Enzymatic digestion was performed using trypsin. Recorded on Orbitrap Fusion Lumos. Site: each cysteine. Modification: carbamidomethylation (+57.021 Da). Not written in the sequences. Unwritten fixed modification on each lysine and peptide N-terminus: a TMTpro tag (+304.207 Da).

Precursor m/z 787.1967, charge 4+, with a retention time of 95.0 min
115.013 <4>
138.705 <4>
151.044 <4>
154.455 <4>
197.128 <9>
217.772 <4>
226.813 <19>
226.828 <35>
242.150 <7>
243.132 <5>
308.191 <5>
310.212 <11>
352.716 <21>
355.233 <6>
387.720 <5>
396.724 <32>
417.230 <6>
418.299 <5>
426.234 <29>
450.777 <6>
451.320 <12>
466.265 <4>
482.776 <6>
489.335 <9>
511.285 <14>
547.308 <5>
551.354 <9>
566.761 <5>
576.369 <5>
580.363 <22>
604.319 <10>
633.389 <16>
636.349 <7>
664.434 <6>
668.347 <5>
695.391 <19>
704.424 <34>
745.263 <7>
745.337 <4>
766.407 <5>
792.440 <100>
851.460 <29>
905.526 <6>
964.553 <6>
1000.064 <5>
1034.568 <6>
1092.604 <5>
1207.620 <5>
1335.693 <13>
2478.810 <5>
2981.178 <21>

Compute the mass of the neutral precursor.
It is 3144.758 Da, since (m/z − 1.00728) × 4 gives that value.

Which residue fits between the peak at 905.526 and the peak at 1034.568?
gap=129.042; residue=glutamate (E); residue mass=129.043

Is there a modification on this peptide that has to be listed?
Yes, the following: oxidation on M6.

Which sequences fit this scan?
- IASGAM[+15.9949]LGADQPVILQLLEIPDEK, probability 0.99

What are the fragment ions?
197.128 internal-PV | 242.150 internal-LQ | 243.132 internal-LE | 310.212 internal-PVI | 355.233 internal-ILQ | 387.720 y4-H2O++ | 396.724 y4++ | 418.299 b1 | 451.320 y1 | 489.335 b2 | 551.354 internal-PVILQ | 576.369 b3 | 580.363 y2 | 633.389 b4 | 664.434 internal-PVILQL | 695.391 y3 | 704.424 b5 | 792.440 y4 | 851.460 b6 | 905.526 y5 | 964.553 b7 | 1034.568 y6 | 1092.604 b9 | 1207.620 b10 | 1335.693 b11

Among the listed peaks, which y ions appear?
y1, y2, y3, y4, y5 and y6.

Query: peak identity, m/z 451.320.
That's y1 at m/z 451.320, in other words the last residue (K), charge 1+.